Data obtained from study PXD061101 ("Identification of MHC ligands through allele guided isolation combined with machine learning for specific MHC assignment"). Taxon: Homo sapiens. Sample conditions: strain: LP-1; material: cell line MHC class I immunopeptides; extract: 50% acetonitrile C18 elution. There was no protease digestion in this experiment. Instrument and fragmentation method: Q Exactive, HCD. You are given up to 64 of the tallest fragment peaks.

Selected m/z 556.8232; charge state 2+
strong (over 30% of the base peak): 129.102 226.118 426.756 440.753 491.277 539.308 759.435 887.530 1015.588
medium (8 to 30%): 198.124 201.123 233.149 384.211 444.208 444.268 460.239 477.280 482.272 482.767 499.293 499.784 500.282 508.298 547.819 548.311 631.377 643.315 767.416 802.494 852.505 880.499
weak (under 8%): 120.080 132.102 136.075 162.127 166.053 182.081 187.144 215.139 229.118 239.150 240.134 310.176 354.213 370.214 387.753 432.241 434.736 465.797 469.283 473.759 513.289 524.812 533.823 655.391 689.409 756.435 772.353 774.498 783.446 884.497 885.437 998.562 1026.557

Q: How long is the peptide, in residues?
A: The peptide is 9 residues long.

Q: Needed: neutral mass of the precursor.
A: A neutral mass of 1111.632 Da follows from (m/z − 1.00728) × 2.

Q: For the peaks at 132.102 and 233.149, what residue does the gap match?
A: For a gap of 101.047, the match is threonine (T), with residue mass 101.048.

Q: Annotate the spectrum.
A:
132.102: y1 +L
233.149: y2 +T
631.377: y5 +REI
759.435: y6 +Q
887.530: y7 +K
444.268: y7++
1015.588: y8 +Q
508.298: y8++
226.118: b2 +PQ
354.213: b3 +K
482.272: b4 +Q
767.416: b6 +RE
384.211: b6++
880.499: b7 +I
440.753: b7++
491.277: b8++ +T
215.139: y2-H2O
998.562: y8-NH3
499.293: y8-H2O++
499.784: y8-NH3++
432.241: b7-NH3++
482.767: b8-NH3++
198.124: a2
852.505: a7
547.819: parent-H2O++
548.311: parent-NH3++
500.282: internal-REIT

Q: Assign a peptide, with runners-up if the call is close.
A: {"PQKQREITL": "99%"}

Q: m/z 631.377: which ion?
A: Peak at m/z 631.377, assigned y5: the last 5 residues (REITL), charge 1+.

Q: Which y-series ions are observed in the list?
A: y1, y2, y5, y6, y7 and y8.